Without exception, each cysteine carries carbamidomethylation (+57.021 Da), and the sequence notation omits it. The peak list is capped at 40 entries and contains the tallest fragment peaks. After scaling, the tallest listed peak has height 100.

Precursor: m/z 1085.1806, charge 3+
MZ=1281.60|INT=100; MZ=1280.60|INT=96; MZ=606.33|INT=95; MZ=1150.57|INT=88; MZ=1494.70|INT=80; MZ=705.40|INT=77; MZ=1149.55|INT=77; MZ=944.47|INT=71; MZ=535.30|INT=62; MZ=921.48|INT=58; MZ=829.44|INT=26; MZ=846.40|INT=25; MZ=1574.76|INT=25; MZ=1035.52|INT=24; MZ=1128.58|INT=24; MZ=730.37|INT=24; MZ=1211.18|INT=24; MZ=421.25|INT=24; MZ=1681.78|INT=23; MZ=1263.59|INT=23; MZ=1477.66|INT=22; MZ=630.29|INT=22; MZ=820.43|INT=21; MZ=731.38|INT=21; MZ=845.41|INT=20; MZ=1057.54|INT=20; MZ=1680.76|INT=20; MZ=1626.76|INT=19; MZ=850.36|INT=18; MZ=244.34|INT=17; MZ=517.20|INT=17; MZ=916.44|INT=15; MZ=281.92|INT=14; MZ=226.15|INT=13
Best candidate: DPKDEFIVLACDGIWDVMNNTDVANFVR (almost certain)
Mods: only the fixed ones
Bonds covered: 15 of 27
Measured neutral mass: 3252.520 Da
What each peak is:
226.15  internal PK
421.25  y3
535.30  y4
606.33  y5
705.40  y6
820.43  y7
845.41  b7
921.48  y8
944.47  b8
1035.52  y9
1057.54  b9
1128.58  b10
1149.55  y10
1150.57  y10 13C
1263.59  y11-NH3
1280.60  y11
1281.60  y11 13C
1477.66  y13-NH3
1494.70  y13
1680.76  y14
1681.78  y14 13C

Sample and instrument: Organism(s): Trichoplax sp. H2. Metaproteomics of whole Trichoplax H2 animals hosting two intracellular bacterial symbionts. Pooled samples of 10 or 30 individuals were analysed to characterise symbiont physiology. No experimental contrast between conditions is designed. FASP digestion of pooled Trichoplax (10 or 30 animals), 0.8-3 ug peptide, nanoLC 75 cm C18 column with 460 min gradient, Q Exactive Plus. Conditions of this sample: material: whole animals. The peptides result from digestion with trypsin. MS/MS fragmentation: HCD.